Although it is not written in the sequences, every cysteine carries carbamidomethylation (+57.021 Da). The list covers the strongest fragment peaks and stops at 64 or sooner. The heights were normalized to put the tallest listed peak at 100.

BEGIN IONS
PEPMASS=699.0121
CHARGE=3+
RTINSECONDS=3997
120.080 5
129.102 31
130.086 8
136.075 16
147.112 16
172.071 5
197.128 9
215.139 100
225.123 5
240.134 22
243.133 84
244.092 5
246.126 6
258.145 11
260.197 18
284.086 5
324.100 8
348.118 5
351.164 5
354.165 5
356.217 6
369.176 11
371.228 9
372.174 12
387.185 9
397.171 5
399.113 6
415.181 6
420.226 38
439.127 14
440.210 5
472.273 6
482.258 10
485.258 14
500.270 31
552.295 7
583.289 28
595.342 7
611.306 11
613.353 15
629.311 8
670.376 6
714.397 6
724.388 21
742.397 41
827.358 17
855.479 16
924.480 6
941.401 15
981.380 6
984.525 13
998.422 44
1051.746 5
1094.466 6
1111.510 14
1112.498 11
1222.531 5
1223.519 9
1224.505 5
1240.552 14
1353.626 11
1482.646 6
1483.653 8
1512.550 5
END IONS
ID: LEIEKEIELGNEDYCIK (prob. 0.99)
Modified residues: only the fixed ones | Precursor error: -2.2 ppm | Bonds covered: 14 of 16 | Residues whose order the peaks leave open: L1-E2, E12-D13
Interpreted peaks:
- y(1) +K, 147.112
- y(2) +I, 260.197
- y(3) +C, 420.226
- y(4) +Y, 583.289
- y(6) +ED, 827.358
- y(7) +N, 941.401
- y(8) +G, 998.422
- y(9) +L, 1111.510
- y(10) +E, 1240.552
- y(11) +I, 1353.626
- b(2) +LE, 243.133
- b(3) +I, 356.217
- b(4) +E, 485.258
- b(5) +K, 613.353
- b(6) +E, 742.397
- b(7) +I, 855.479
- b(8) +E, 984.525
- y(1)-H2O, 129.102
- y(1)-NH3, 130.086
- y(10)-H2O, 1222.531
- y(10)-NH3, 1223.519
- b(2)-H2O, 225.123
- b(5)-H2O, 595.342
- b(6)-H2O, 724.388
- a(2), 215.139
- a(6), 714.397
- internal GN, 172.071
- internal EK-H2O, 240.134
- internal NE, 244.092
- internal EK, 258.145
- internal YC, 324.100
- internal EIE-H2O, 354.165
- internal EKE-H2O, 369.176
- internal IEK, 371.228
- internal EIE, 372.174
- internal EKE, 387.185
- internal DYC, 439.127
- internal EIEK, 500.270
- imm(Y), 136.075

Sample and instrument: Sample organism: Homo sapiens. Proteolysis: trypsin. Fragmentation | HCD.